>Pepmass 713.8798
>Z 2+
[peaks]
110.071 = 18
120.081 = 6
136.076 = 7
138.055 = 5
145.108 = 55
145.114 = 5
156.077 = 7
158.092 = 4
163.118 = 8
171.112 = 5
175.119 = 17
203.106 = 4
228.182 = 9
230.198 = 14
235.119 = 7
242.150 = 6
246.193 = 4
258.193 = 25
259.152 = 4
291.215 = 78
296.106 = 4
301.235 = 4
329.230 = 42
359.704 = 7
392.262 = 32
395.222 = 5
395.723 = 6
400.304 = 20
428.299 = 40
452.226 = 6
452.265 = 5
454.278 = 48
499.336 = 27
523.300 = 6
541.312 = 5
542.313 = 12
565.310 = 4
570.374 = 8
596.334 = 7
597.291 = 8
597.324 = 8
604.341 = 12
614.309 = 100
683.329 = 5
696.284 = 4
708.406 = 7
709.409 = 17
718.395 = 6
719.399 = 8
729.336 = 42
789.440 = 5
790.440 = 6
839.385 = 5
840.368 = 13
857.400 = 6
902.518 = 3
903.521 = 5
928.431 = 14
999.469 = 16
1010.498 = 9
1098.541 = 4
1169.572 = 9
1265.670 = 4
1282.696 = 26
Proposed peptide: [iTRAQ4plex]-IAVAAQN[Deamidated]C[Carbamidomethyl]YK[iTRAQ4plex], 0.99
Modifications: an iTRAQ 4-plex tag on the N-terminus, deamidation on N7, carbamidomethylation on C8 and an iTRAQ 4-plex tag on K10; Precursor mass error: -5.6 ppm; Intensity explained: 63%; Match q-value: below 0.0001; Source protein: Triosephosphate isomerase (Tpi1, P17751); Protein positions: 60-69; Organism: Mus musculus; Observed mass: 1425.745 Da; Order not fixed by the main ion series: none
Peak labels:
* 291.215 = y1
* 454.278 = y2
* 614.309 = y3
* 729.336 = y4
* 857.400 = y5
* 928.431 = y6
* 999.469 = y7
* 1098.541 = y8
* 1169.572 = y9
* 258.193 = b1
* 329.230 = b2
* 428.299 = b3
* 499.336 = b4
* 570.374 = b5
* 840.368 = y5-NH3
* 230.198 = a1
* 301.235 = a2
* 400.304 = a3
* 171.112 = internal-AV
* 242.150 = internal-AVA
* 136.076 = immonium Y
* 145.108 = cleaved tag

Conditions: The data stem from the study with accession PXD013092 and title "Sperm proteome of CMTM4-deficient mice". Sample: Mus musculus. Recorded for this sample: material: sperm; itraq mix: Cmtm4 knockout and wild type. The digest was prepared with trypsin. For these measurements the instrument was Q Exactive.